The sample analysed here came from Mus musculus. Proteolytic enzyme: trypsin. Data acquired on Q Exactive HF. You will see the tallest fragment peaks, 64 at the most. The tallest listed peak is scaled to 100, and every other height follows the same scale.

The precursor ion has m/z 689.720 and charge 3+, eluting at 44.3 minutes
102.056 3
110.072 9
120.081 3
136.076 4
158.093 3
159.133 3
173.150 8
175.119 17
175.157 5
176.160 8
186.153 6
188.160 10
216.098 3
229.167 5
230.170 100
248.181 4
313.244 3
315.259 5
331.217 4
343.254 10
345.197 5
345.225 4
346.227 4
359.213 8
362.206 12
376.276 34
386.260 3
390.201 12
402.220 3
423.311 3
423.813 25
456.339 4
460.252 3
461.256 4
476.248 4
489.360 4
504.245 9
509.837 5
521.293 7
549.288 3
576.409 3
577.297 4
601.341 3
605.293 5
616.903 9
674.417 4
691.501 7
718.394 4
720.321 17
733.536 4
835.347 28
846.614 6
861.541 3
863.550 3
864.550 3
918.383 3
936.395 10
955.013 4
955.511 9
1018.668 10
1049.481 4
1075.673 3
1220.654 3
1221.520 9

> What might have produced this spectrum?
1. (+229.16)-C(+57.02)NTDDTIGDLK(+229.16)K(+229.16), probability 0.99

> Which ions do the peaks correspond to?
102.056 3 ?
110.072 9 ?
120.081 3 ?
136.076 4 ?
158.093 3 ?
159.133 3 ?
173.150 8 ?
175.119 17 ?
175.157 5 ?
176.160 8 ?
186.153 6 ?
188.160 10 ?
216.098 3 int(NT)
229.167 5 ?
230.170 100 tag ion
248.181 4 ?
313.244 3 ?
315.259 5 ?
331.217 4 ?
343.254 10 ?
345.197 5 ?
345.225 4 ?
346.227 4 ?
359.213 8 ?
362.206 12 a1
376.276 34 y1
386.260 3 ?
390.201 12 b1
402.220 3 ?
423.311 3 ?
423.813 25 y3++
456.339 4 ?
460.252 3 ?
461.256 4 ?
476.248 4 a2
489.360 4 ?
504.245 9 b2
509.837 5 y5++
521.293 7 ?
549.288 3 ?
576.409 3 ?
577.297 4 a3
601.341 3 ?
605.293 5 b3
616.903 9 y7++
674.417 4 y8++
691.501 7 ?
718.394 4 ?
720.321 17 b4
733.536 4 y2
835.347 28 b5
846.614 6 y3
861.541 3 ?
863.550 3 ?
864.550 3 ?
918.383 3 b6-H2O
936.395 10 b6
955.013 4 ?
955.511 9 ?
1018.668 10 y5
1049.481 4 b7
1075.673 3 ?
1220.654 3 ?
1221.520 9 b9

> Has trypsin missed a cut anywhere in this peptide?
Cleavage did not occur after K11; the total is 1.

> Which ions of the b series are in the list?
b1, b2, b3, b4, b5, b6, b7 and b9.